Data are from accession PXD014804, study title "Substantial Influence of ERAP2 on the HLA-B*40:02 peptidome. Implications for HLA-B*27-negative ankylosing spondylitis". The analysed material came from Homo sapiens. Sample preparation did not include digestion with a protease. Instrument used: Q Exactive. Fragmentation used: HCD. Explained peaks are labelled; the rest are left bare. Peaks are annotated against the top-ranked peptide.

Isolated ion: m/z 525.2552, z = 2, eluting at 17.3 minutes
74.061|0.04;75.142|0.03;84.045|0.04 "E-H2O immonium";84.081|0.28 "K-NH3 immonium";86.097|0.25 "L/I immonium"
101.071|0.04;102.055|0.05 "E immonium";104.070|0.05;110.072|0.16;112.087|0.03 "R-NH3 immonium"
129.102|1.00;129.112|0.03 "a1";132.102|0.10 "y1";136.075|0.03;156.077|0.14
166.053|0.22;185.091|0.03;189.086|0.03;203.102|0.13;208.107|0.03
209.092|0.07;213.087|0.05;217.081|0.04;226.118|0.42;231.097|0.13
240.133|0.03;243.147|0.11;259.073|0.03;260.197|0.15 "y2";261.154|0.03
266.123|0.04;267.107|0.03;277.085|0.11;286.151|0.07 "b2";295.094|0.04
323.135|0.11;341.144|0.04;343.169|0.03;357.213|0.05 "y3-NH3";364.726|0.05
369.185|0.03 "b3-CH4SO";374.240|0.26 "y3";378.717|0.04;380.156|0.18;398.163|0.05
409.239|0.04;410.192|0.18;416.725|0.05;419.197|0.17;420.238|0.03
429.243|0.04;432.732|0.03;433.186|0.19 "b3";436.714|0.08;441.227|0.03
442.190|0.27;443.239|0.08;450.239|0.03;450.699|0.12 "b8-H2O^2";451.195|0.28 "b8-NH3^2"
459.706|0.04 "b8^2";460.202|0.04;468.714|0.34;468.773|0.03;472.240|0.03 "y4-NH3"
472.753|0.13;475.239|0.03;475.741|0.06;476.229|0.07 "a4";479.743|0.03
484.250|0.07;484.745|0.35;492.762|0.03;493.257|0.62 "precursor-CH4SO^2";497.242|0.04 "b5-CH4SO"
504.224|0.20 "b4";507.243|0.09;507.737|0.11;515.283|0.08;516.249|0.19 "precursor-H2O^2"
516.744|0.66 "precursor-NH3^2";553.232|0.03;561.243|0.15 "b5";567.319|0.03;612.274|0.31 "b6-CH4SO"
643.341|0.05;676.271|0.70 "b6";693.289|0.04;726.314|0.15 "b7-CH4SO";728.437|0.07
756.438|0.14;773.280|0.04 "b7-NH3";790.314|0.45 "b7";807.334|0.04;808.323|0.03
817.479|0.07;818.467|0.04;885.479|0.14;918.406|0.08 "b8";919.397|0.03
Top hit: REM[Oxidation]AGDNKL
Chance of being right: 0.99
Also possible: nothing close
Modifications: oxidation on M3; Chemical formula: C41H72N14O16S; Calculated monoisotopic mass: 1048.4971 Da; Explained intensity: 46%; Backbone bonds with an ion: 7 of 8; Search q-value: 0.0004